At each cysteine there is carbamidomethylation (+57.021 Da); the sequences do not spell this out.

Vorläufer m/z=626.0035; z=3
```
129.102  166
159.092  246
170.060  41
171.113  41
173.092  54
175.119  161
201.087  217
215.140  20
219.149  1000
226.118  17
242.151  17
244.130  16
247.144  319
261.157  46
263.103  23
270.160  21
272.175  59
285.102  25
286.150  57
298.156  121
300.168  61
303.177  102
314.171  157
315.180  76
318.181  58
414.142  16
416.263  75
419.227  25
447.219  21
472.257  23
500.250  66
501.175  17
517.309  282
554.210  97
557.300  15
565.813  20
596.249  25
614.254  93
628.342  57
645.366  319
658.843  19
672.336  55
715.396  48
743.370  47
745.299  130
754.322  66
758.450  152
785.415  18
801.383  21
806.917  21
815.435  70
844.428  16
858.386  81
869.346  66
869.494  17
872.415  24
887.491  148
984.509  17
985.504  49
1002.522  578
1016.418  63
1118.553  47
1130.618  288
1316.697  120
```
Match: FVAELWKDEIQTIQR - 0.99
Precursor mass error: -0.2 ppm
Intensity explained: 79%
Source protein: Myosin-10 (Myh10, Q5SV64)
Observed mass: 1874.989 Da
Annotation: a2+ at 219.149, y8+ at 1002.522, y5+ at 645.366, b2+ at 247.144, y9+ at 1130.618, y4+ at 517.309, W immonium at 159.092, internal AE at 201.087, y1+ at 175.119, internal AEL at 314.171, y6+ at 758.450, y7+ at 887.491, y10+ at 1316.697, y2+ at 303.177, internal WK at 315.180, y3+ at 416.263, y13++ at 815.435, internal AELW at 500.250, b3-H2O+ at 300.168, b3+ at 318.181, y2-NH3+ at 286.150, y5-NH3+ at 628.342, internal AE-CO at 173.092, y8-NH3+ at 985.504, y11++ at 715.396, b9+ at 1118.553, internal VA at 171.113, a4+ at 419.227, b4+ at 447.219, y13-NH3++ at 806.917, y9++ at 565.813, internal TI at 215.140, y10++ at 658.843, y7-H2O+ at 869.494, internal IQ at 242.151, y8-H2O+ at 984.509, internal KD at 244.130, y9-NH3++ at 557.300

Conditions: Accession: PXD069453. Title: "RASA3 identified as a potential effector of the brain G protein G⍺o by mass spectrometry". Sampled organism(s): Mus musculus. The proteins underwent trypsin digestion. Recorded with HCD fragmentation (instrument: Q Exactive Plus).